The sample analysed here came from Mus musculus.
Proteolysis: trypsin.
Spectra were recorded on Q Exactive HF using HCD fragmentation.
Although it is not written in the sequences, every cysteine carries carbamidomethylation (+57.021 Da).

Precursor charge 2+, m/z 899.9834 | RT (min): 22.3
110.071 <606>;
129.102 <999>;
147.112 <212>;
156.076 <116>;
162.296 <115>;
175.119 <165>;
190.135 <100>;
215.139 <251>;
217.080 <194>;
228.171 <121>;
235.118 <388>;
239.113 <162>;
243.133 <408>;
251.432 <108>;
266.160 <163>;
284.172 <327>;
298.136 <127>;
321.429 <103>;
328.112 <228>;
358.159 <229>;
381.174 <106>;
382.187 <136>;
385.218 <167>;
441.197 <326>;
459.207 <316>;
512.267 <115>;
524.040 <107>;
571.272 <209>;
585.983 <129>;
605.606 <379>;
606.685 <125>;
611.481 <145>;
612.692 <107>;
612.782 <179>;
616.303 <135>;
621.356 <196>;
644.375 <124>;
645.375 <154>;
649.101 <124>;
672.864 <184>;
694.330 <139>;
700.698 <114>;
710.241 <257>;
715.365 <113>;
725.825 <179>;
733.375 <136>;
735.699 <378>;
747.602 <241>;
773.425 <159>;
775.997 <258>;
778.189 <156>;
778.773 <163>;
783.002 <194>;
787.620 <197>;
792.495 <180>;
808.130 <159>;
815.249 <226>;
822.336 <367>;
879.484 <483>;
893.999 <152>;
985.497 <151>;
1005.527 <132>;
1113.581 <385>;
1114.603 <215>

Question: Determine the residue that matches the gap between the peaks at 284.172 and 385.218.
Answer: The gap comes to 101.046. The residue that fits is threonine (T), residue mass 101.048.

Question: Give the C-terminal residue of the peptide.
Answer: Lysine, symbol K.

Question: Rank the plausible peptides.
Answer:
1. LEDTVKPHPHFLTHK: firm

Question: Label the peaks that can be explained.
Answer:
110.07  immonium H
129.10  y1-18
147.11  y1
215.14  a2
243.13  b2
266.16  y2-18
284.17  y2
358.16  b3
382.19  internal PHF
385.22  y3
441.20  b4-18
459.21  b4
621.36  y10(2+)
645.38  y5
733.38  internal PHFLTH
879.48  y7
1113.58  y9

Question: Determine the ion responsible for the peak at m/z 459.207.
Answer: The peak at m/z 459.207 is b4: the first 4 residues (LEDT), charge 1+.